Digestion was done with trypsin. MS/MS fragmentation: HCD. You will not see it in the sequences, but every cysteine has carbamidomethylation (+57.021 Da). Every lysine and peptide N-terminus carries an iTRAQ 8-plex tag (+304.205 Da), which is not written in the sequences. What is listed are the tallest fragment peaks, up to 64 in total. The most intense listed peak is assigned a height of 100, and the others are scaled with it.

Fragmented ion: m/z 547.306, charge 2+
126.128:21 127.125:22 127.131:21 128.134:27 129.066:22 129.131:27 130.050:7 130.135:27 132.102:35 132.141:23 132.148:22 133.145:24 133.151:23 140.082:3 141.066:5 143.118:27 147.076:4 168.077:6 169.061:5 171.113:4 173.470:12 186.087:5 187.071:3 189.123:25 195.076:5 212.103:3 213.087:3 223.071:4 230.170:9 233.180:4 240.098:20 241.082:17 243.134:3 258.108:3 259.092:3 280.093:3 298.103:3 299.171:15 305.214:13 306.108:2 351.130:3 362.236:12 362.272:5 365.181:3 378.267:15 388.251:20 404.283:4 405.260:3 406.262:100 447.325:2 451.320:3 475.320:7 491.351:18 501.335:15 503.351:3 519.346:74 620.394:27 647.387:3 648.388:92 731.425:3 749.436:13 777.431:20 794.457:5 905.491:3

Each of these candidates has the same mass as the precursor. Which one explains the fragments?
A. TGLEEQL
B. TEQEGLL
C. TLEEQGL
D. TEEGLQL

The answer is TLEEQGL, option C.

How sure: 0.99
Peak labels: 132.102 y1, 171.113 y2-H2O, 186.087 internal QG, 189.123 y2, 240.098 internal EQ-H2O, 241.082 internal EE-H2O, 243.134 internal LE, 258.108 internal EQ, 259.092 internal EE, 299.171 y3-H2O, 305.214 tag ion, 378.267 a1, 406.262 b1, 491.351 a2, 501.335 b2-H2O, 519.346 b2, 620.394 a3, 648.388 b3, 749.436 a4, 777.431 b4, 905.491 b5